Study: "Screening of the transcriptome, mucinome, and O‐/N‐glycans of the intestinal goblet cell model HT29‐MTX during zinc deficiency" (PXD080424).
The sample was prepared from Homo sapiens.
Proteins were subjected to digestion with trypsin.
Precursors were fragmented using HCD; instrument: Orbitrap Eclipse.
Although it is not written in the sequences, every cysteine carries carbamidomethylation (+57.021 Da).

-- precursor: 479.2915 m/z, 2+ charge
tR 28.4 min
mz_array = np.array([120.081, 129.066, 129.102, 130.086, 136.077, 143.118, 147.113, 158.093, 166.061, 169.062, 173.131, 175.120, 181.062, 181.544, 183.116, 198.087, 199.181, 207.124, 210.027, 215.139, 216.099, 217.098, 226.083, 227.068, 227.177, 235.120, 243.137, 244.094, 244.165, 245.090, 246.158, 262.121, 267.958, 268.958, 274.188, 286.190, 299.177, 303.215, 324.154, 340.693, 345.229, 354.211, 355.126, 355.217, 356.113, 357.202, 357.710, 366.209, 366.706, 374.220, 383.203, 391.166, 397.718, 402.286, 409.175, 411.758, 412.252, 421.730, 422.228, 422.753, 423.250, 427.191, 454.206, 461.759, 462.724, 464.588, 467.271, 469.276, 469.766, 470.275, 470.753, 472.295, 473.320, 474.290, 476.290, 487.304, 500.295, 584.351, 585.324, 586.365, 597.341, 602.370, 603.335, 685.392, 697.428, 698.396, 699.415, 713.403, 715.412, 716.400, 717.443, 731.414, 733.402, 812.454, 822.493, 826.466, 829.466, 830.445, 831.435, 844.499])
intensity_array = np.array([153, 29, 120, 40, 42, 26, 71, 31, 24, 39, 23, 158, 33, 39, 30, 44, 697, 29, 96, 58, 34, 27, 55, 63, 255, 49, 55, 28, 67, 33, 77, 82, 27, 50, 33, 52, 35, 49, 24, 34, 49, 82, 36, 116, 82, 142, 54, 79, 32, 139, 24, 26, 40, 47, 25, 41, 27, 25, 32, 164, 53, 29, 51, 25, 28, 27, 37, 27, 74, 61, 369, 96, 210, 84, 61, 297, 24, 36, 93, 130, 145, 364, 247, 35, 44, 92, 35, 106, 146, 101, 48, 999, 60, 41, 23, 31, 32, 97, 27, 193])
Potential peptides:
* LLEEAVRK, probability 0.99
Modifications: none
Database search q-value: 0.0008
From protein: Lipolysis-stimulated lipoprotein receptor (LSR, Q86X29)
Position in protein: 590-597
Neutral mass: 956.568 Da
Order taken from the database: none
What each peak is: 129.102 is y1-H2O | 130.086 is y1-NH3 | 147.113 is y1 | 199.181 is a2 | 215.139 is internal LE-CO | 227.177 is b2 | 243.137 is internal LE | 286.190 is y2-NH3 | 303.215 is y2 | 357.202 is y6-H2O^2 | 366.209 is y6^2 | 397.718 is b7-NH3^2 | 402.286 is y3 | 422.753 is y7^2 | 473.320 is y4 | 584.351 is y5-H2O | 602.370 is y5 | 713.403 is y6-H2O | 731.414 is y6 | 826.466 is y7-H2O | 844.499 is y7